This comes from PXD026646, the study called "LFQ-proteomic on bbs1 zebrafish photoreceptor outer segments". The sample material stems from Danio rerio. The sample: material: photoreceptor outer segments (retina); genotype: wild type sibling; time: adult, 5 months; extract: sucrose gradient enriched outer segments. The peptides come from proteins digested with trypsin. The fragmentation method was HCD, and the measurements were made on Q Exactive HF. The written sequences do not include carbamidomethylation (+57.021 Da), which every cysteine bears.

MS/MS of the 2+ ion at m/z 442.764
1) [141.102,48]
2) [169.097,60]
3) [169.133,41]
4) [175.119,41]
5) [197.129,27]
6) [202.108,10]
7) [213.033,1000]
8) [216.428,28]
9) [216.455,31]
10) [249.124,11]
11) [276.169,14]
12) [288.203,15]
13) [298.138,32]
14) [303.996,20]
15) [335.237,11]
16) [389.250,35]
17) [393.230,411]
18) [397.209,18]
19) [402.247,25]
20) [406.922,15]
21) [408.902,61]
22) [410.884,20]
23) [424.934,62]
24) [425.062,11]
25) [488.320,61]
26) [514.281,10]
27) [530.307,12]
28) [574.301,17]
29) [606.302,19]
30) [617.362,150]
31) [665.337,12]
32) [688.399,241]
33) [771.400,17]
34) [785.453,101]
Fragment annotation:
m/z 175.119: y1
m/z 276.169: y2
m/z 389.250: y3
m/z 488.320: y4
m/z 617.362: y5
m/z 688.399: y6
m/z 785.453: y7
m/z 393.230: y7^2
m/z 197.129: b2
m/z 397.209: b4
m/z 169.133: a2
m/z 141.102: int(PA-CO)
m/z 169.097: int(PA)
m/z 298.138: int(PAE)
Suggested sequence: VPAEVLTR (99%)
Modified residues: none
Calculated mass: 883.5127 Da
Matched intensity: 48%
Bond coverage: 7 of 7
Protein match: Phosphodiesterase (pde6c, Q6P4P8)
Protein's organism: Danio rerio
Measured neutral mass: 883.513 Da
Order not fixed by the main ion series: none